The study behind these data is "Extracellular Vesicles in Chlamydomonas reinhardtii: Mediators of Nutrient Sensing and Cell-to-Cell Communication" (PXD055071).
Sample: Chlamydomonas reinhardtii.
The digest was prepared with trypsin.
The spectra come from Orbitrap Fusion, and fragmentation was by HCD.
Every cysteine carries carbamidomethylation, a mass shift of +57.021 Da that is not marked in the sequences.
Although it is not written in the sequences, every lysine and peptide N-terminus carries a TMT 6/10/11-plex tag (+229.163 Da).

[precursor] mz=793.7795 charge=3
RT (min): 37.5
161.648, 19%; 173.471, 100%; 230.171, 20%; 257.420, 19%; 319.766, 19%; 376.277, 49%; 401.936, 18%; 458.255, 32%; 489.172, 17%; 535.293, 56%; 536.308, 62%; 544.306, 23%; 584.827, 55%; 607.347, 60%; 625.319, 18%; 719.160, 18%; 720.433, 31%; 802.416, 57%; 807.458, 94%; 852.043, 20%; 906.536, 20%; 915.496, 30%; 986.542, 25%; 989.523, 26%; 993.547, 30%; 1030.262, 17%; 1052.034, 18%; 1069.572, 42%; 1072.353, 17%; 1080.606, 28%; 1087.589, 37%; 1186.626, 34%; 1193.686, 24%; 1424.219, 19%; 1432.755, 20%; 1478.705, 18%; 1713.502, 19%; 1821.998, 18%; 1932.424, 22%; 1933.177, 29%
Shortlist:
  GTIDGELATVISSVSLACK [99%]
Mods: only the fixed ones
Formula: C97[13C]8H181N23[15N]2O34S
Calculated monoisotopic mass: 2378.3133 Da
Share of listed intensity explained: 48%
Bonds covered: 13 of 18
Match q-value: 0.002
Source protein: fructose-bisphosphatase (CHLRE_12g510650v5, A8IKQ0)
Organism: Chlamydomonas reinhardtii
Measured neutral mass: 2378.317 Da
Fragment annotation: 807.458 [y5]; 536.308 [y2]; 607.347 [y3]; 802.416 [b6]; 376.277 [y1]; 1069.572 [b9-H2O]; 1087.589 [b9]; 720.433 [y4]; 993.547 [y7]; 915.496 [b7]; 1080.606 [y8]; 986.542 [b8]; 1193.686 [y9]; 230.171 [tag ion]; 906.536 [y6]